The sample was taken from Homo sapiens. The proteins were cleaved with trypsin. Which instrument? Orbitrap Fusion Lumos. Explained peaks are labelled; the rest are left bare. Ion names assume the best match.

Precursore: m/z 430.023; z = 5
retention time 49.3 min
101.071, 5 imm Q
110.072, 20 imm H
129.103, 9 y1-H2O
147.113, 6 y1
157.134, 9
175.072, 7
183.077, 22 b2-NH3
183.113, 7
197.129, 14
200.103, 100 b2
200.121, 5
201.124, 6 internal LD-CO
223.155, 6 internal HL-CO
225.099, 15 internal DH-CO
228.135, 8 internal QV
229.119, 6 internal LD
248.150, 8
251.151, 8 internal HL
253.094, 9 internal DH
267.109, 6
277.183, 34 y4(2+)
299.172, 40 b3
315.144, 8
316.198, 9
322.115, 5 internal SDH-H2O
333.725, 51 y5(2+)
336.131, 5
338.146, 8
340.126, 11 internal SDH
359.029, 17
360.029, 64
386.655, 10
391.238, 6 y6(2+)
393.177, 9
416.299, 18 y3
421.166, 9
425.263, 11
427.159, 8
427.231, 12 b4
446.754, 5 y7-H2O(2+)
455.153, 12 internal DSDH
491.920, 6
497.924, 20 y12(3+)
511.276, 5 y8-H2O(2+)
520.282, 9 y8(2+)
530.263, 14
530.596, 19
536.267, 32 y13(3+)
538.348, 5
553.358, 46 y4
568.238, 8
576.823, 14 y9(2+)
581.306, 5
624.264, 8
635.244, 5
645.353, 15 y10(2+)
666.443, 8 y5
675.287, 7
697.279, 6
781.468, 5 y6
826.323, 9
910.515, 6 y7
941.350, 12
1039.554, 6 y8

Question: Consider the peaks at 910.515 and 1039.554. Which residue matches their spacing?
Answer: The difference is 129.039, which corresponds to glutamate (E), residue mass 129.043.

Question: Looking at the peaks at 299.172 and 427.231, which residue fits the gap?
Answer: Spacing 128.059 -> glutamine (Q), residue mass 128.059.

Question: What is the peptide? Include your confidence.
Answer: AQVQLDSDHLEEDIHRLK (confidence 99%)